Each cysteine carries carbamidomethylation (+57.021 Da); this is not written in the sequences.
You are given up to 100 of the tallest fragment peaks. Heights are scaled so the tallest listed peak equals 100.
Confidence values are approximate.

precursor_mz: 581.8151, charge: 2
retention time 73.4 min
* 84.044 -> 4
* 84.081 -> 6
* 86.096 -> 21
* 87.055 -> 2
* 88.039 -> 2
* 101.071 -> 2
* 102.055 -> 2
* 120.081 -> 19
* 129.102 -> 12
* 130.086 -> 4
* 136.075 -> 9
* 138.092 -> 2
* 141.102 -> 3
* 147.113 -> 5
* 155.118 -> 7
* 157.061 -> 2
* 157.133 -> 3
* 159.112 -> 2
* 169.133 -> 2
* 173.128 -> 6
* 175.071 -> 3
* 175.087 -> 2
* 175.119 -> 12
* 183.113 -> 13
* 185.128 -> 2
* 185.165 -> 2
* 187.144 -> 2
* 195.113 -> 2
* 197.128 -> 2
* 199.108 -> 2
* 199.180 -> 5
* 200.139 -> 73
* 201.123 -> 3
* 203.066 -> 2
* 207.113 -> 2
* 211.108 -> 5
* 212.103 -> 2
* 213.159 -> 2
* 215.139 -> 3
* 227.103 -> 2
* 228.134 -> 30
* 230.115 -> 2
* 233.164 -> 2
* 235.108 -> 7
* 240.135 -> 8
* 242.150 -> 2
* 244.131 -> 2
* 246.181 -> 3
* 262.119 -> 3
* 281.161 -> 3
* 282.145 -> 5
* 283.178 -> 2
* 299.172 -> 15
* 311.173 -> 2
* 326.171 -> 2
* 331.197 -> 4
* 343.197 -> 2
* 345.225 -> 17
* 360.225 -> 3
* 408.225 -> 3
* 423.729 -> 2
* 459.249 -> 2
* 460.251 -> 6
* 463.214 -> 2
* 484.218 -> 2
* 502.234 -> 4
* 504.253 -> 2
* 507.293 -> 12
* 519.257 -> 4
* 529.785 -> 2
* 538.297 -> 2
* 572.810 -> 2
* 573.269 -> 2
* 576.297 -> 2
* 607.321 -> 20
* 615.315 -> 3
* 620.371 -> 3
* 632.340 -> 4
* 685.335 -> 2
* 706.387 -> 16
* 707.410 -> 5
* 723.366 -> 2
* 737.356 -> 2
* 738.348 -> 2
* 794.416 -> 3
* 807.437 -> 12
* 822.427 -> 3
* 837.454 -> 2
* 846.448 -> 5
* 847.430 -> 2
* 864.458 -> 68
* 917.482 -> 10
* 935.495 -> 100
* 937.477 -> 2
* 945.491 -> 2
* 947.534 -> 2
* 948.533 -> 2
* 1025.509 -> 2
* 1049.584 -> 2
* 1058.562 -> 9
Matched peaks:
86.096 Imm-L/I
87.055 a1+
88.039 Imm-D
120.081 Imm-F
157.133 internal-LA-CO
173.128 internal-TV-CO
175.119 y1+
183.113 internal-TV-H2O
185.128 internal-LA
200.139 a2+
201.123 internal-TV
211.108 b2-NH3+
212.103 internal-AGT-H2O
228.134 b2+
230.115 internal-AGT
242.150 internal-LAG
281.161 b3-H2O+
282.145 b3-NH3+
299.172 b3+
343.197 internal-LAGT
345.225 y3+
423.729 y8-H2O++
459.249 y9-H2O++
460.251 y4+
538.297 b6-H2O+
572.810 precursor-H2O++
607.321 y5+
706.387 y6+
807.437 y7+
846.448 y8-H2O+
847.430 y8-NH3+
864.458 y8+
917.482 y9-H2O+
935.495 y9+
Possible peptides:
  NLAGTVFDAVR (confidence 99%)
PTMs: none; Precursor error: +1.2 ppm; Share of listed intensity explained: 69%; Bonds covered: 8 of 10; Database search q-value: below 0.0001; Protein: 3'(2'),5'-bisphosphate nucleotidase (KIW84_015542, A0A9D5BRF8); Position in protein: 127-137; Taxon: Pisum sativum; Stretches of unproven order: N1-L2, A9-V10

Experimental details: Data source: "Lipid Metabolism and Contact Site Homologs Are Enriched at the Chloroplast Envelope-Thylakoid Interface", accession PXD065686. Taxon: Lathyrus oleraceus. Experimental condition: material: chloroplast membrane fraction; extract: sucrose gradient membrane fraction, in-gel tryptic digest. Protein cleavage by trypsin. Data acquired on Orbitrap Eclipse.